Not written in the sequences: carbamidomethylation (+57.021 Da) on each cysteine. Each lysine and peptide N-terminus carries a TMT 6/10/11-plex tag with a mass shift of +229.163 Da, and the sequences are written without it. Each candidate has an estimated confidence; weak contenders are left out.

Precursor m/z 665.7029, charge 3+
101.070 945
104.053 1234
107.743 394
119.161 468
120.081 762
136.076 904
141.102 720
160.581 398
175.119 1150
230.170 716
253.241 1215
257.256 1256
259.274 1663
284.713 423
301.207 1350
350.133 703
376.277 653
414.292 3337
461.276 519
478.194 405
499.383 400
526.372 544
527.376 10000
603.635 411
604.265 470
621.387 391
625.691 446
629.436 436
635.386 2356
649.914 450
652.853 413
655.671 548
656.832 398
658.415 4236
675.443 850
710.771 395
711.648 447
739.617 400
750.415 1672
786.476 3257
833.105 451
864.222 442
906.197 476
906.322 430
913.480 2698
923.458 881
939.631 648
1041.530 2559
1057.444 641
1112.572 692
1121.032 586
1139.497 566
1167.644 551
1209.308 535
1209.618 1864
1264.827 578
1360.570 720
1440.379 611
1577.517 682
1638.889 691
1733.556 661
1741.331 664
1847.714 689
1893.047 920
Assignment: ALLMQPAQYDAYLLR
Estimated confidence: 99%
Molecular formula: C89[13C]4H148N21[15N]O24S
Mass error: +0.3 ppm
Share of listed intensity explained: 60%
Backbone bonds with an ion: 11 of 14
Order taken from the database: A11-L14
Peak assignments: 527.376 b3 | 658.415 b4 | 414.292 b2 | 786.476 b5 | 913.480 y7 | 1041.530 y8 | 635.386 y5 | 1209.618 y10 | 750.415 y6 | 301.207 b1 | 104.053 Imm-M | 175.119 y1 | 101.070 Imm-Q | 136.076 Imm-Y | 230.170 cleaved tag | 350.133 int(YDA) | 1112.572 y9 | 461.276 int(AYLL) | 478.194 int(AQYD) | 499.383 a3

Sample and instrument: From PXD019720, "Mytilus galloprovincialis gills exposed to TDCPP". Biological source: Mytilus galloprovincialis. The peptides result from digestion with trypsin. Spectrometer: LTQ Orbitrap Elite.